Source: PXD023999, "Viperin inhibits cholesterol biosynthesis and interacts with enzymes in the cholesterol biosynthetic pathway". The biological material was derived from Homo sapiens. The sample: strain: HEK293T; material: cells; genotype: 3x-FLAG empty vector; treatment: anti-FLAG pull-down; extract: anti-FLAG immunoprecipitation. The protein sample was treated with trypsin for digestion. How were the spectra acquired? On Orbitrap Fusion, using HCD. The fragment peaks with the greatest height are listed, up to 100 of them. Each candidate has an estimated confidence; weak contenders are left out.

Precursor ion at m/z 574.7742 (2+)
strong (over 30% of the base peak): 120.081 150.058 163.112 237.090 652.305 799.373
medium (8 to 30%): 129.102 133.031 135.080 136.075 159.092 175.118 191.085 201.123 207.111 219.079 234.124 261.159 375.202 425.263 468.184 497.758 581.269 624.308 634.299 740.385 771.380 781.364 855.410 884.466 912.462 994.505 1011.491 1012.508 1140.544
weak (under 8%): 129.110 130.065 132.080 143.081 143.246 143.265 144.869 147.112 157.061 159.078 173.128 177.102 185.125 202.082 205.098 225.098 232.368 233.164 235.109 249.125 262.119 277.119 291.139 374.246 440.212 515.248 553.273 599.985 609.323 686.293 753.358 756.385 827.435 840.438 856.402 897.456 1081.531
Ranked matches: {"HSQDLAFLSM": 0.99}
PTMs: none
Chemical formula: C50H77N13O16S
Calculated monoisotopic mass: 1147.5332 Da
Precursor error: +0.6 ppm
Matched intensity: 56%
Bond coverage: 8 of 9
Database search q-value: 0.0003
Protein: Fatty acid synthase (FASN, P49327)
Location: 444-453
Neutral mass: 1147.534 Da
Residues whose order the peaks leave open: Q3-D4
Labelled peaks:
immonium F	120.081
b6	652.305
b7	799.373
y2	237.090
y1	150.058
b5	581.269
a7	771.380
LS internal	201.123
b4	468.184
a6	624.308
b8	912.462
b7-H2O	781.364
b6-H2O	634.299
FL internal	261.159
y9	1011.491
y2-H2O	219.079
a8	884.466
a5	553.273
b2	225.098
LS-CO internal	173.128
FL-CO internal	233.164
b5++	291.139